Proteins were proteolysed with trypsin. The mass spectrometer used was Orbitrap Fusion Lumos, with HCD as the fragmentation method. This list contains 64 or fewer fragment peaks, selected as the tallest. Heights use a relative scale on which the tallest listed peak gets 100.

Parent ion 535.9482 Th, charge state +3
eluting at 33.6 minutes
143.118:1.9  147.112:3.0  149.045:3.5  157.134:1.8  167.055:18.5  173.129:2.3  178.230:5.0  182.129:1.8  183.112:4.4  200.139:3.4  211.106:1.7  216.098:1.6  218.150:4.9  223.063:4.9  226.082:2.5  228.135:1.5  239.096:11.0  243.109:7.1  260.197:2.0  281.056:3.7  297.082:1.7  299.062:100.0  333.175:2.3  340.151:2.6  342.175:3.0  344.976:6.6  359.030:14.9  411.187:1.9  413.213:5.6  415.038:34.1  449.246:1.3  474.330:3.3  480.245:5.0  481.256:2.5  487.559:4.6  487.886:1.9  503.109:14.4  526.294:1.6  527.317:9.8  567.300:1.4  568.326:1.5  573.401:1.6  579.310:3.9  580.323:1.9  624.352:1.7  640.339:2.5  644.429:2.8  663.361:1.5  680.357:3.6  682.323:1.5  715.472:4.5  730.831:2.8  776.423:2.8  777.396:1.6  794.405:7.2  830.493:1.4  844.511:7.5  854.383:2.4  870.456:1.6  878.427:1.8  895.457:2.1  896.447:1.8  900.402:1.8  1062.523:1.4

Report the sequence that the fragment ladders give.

With m/z 535.9482 and charge 3+, the precursor has a neutral mass of 1604.823 Da.

y fragments, read from the C-terminus, starting with one water and one proton (19.018):
y1 147.112: +128.094 = K
y2 218.150: +71.038 = A
y3 333.175: +115.025 = D
y4 480.245: +147.070 = F
y5 579.310: +99.065 = V
y6 680.357: +101.047 = T
y7 794.405: +114.048 = N
y8 895.457: +101.052 = T
Whole peptide (MH+) minus the last y ion: 710.37 = an unassigned stretch

With a proton (1.007) as the starting point, the b ladder from the N-terminus reads:
b2 243.109: +242.102 = perhaps N + Q (order unknown)
b3 342.175: +99.066 = V
b4 413.213: +71.038 = A
b5 526.294: +113.081 = L/I
b6 640.339: +114.045 = N

Given the precursor mass, the b ion at 640.339 and the y ion at 895.457 break bonds that are 71.04 apart: A

Result: (242.102 Da)VALNATNTVFDAK, incomplete where a mass is shown. Each L may be isoleucine.

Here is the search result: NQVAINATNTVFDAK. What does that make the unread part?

- NQ: calculated 242.102, observed 242.102
Total: 1604.816 Da calculated, 1604.823 Da from the precursor.

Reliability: firm, 99%
Peaks accounted for:
- 147.11: y1
- 200.14: y2-18
- 218.15: y2
- 226.08: b2-17
- 243.11: b2
- 333.18: y3
- 342.18: b3
- 413.21: b4
- 480.25: y4
- 526.29: b5
- 579.31: y5
- 640.34: b6
- 680.36: y6
- 794.41: y7
- 878.43: y8-17
- 895.46: y8
- 1062.52: y10-18